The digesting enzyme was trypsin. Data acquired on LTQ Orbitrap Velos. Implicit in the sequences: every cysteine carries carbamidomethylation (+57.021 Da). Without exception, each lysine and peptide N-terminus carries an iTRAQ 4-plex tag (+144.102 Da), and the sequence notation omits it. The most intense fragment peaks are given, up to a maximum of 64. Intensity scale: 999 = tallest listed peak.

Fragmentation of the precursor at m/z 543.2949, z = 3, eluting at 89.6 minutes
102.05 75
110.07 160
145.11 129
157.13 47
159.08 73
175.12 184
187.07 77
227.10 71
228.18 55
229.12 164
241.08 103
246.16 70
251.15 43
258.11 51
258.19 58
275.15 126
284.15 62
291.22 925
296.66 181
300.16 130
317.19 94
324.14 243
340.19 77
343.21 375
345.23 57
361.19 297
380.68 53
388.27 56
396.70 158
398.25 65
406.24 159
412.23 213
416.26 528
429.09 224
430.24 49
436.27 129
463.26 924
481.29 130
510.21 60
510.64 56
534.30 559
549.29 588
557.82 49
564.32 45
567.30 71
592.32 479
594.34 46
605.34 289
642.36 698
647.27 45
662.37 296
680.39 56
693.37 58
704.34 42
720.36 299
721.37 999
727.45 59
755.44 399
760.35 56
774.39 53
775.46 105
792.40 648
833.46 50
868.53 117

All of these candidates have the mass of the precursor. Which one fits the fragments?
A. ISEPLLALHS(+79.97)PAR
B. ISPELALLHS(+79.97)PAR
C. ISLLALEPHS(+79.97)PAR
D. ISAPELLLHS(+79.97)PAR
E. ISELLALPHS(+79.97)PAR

D.

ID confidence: very high, 99%
Peaks accounted for:
102.05,Imm-E
110.07,Imm-H
145.11,intact tag
175.12,y1
246.16,y2
258.19,b1
275.15,y5-H3PO4^2
324.14,y5^2
340.19,int(PEL)
343.21,y3
345.23,b2
380.68,y6^2
388.27,a3
398.25,b3-H2O
412.23,y4-H3PO4
416.26,b3
510.21,y4
510.64,prec-H3PO4^3
549.29,y5-H3PO4
557.82,y10-H3PO4^2
642.36,b5
647.27,y5
662.37,y6-H3PO4
727.45,a6
755.44,b6
760.35,y6
775.46,y7-H3PO4
868.53,b7